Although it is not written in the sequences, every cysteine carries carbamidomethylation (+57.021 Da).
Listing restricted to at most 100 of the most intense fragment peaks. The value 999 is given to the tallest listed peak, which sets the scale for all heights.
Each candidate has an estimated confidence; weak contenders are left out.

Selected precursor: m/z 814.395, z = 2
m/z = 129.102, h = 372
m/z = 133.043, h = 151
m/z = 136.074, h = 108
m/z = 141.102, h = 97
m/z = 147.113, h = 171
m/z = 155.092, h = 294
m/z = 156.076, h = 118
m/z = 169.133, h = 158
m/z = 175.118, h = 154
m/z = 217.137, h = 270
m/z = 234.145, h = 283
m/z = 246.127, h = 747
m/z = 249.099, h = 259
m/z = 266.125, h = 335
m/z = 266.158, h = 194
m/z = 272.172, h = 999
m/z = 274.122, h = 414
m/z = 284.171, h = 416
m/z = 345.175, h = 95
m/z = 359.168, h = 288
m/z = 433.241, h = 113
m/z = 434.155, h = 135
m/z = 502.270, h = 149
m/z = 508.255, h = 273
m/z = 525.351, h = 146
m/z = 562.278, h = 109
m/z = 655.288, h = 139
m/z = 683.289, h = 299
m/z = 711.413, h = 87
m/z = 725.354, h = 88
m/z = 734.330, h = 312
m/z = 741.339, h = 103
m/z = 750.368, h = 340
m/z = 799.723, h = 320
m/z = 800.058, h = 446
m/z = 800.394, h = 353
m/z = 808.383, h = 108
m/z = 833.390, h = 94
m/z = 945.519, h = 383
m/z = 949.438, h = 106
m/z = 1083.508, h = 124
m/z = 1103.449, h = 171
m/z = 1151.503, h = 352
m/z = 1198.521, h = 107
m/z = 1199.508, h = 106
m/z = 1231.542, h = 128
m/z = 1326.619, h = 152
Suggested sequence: LMEDGHYAADKIHK
P(correct): 90%
Mods: none; Molecular formula: C71H110N20O22S; Calculated mass: 1626.7824 Da; Explained intensity: 26%; Bonds covered: 6 of 13; Residues whose order the peaks leave open: L1-H6, Y7-A8, A9-D10
Peaks accounted for: 129.102 is y1-H2O, 136.074 is Y immonium, 147.113 is y1, 217.137 is a2, 284.171 is y2, 525.351 is y4, 655.288 is a6, 683.289 is b6, 711.413 is y6, 741.339 is b13^2, 945.519 is y8, 1103.449 is b10, 1231.542 is b11, 1326.619 is b12-H2O

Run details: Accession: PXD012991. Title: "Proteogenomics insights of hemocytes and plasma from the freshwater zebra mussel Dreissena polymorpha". Derived from Dreissena polymorpha. enzyme=trypsin. Recorded on Q Exactive.